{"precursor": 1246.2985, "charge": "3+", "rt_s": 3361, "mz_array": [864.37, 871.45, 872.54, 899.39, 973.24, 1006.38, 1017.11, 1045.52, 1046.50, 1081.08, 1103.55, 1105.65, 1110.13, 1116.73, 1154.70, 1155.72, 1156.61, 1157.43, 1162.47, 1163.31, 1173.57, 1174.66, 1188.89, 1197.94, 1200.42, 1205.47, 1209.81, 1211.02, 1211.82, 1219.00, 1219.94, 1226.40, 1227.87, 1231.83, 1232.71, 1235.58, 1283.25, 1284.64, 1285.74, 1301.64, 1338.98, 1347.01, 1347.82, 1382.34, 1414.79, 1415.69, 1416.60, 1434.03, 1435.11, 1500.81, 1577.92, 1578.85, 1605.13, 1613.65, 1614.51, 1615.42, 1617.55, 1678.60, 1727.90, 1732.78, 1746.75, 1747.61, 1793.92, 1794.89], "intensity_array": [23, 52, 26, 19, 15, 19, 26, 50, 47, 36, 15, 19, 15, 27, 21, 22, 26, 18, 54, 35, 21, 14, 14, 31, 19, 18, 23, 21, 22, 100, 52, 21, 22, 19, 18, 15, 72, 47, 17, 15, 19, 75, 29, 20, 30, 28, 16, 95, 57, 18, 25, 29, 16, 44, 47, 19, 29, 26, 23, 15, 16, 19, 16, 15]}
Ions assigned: 871.45 is y7, 1045.52 is y8, 1173.57 is y9, 1301.64 is y10, 1414.79 is y11, 1577.92 is y12, 1006.38 is y16²⁺, 1617.55 is y27²⁺, 1103.55 is b9, 1231.83 is b10, 1500.81 is b13, 864.37 is b15²⁺, 899.39 is b16²⁺, 973.24 is b17²⁺, 1162.47 is b20²⁺, 1219.00 is b21²⁺, 1347.01 is b23²⁺, 1434.03 is b24²⁺, 1613.65 is b27²⁺, 1746.75 is b29²⁺, 1197.94 is b30³⁺, 1156.61 is y9-NH3, 1209.81 is b21-H2O²⁺, 872.54 is y7 isotope, 1157.43 is y9-NH3 isotope, 1174.66 is y9 isotope, 1415.69 is y11 isotope, 1578.85 is y12 isotope
Sequences that fit:
* FKDLGEEHFKGLVLIAFSQYLQQC[Propionamide]PFDEHVK: probable
Modifications: propionamide on C24 | Precursor mass error: -0.6 ppm | Intensity explained: 50% | Cleavages seen: 16 of 30 | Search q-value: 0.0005 | Source protein: Albumin (ALB, P02769) | Measured neutral mass: 3735.874 Da | Order not shown by the fragments: F1-L4, G5-F9, G11-V13, S18-Q19, P25-D27, E28-H29

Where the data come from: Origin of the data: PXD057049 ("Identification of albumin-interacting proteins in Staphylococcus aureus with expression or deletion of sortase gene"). Organism: Staphylococcus aureus. Conditions of this sample: genotype: srtA deletion; treatment: albumin bait; extract: albumin pull-down. Protease used: trypsin. Mass spectrometer LTQ Orbitrap Elite, fragmentation CID. Expect fragment mass errors of up to 0.5 m/z.